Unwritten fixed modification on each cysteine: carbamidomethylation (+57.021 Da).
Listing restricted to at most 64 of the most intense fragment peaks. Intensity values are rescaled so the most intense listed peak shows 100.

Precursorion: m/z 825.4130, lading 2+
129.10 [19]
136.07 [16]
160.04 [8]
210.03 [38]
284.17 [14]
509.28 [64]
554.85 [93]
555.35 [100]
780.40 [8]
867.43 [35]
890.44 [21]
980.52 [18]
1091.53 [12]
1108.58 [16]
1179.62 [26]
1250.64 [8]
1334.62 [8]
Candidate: DGINAAQLSGDVPQHK
Match probability: 0.99
PTMs: none | Formula: C69H112N22O25 | Mass error: -3.3 ppm | Explained intensity: 44%
What each peak is: y2+ +HK at 284.17; y4+ +PQ at 509.28; y7+ +GDV at 780.40; y8+ +S at 867.43; y9+ +L at 980.52; y10+ +Q at 1108.58; y11+ +A at 1179.62; y12+ +A at 1250.64; y1-H2O+ at 129.10; y10-NH3+ at 1091.53

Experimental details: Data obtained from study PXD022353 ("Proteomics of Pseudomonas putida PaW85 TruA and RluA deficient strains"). The origin of the sample is Pseudomonas putida KT2440. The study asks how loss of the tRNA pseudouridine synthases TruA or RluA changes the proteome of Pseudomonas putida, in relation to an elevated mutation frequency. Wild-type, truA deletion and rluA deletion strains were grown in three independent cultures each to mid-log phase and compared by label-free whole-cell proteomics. Conditions of this sample: strain: PaW85 (KT2440 isogenic); material: whole cells; genotype: truA deletion; medium: M9 glucose + casamino acids; time: mid-log phase. Proteins were digested with trypsin. Mass spectrometer used: LTQ Orbitrap XL.